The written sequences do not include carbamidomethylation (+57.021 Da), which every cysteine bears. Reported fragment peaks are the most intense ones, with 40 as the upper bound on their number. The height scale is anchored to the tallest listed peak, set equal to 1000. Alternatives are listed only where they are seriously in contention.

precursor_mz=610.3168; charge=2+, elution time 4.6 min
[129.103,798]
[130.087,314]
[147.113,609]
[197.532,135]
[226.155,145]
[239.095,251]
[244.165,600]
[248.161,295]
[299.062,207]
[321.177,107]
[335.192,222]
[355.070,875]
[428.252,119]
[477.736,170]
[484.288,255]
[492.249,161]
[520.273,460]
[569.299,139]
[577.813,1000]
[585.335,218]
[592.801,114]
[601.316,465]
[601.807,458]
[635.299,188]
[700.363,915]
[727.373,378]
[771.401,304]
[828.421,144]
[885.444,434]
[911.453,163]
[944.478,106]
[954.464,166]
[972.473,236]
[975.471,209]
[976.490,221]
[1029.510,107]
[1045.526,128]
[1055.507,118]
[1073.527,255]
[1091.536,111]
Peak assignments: 700.363 is b6, 129.103 is y1-18, 147.113 is y1, 601.316 is precursor-18^2, 520.273 is y5, 601.807 is precursor-17^2, 885.444 is b8, 130.087 is y1-17, 771.401 is b7, 248.161 is y2, 1073.527 is b10, 972.473 is b9, 335.192 is y3, 976.490 is y9, 585.335 is b5, 635.299 is y6, 477.736 is b9-18^2, 954.464 is b9-18, 1045.526 is a10, 1055.507 is b10-18, 944.478 is a9
Sequences that fit: {"SRELVDANSTK": 0.99}
Chemical formula: C49H86N16O20
Explained intensity: 58%
Bond coverage: 7 of 10
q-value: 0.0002
Observed mass: 1218.619 Da
Order not fixed by the main ion series: S1-R2, E3-V5

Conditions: The peptides come from proteins digested with trypsin. MS/MS fragmentation: HCD.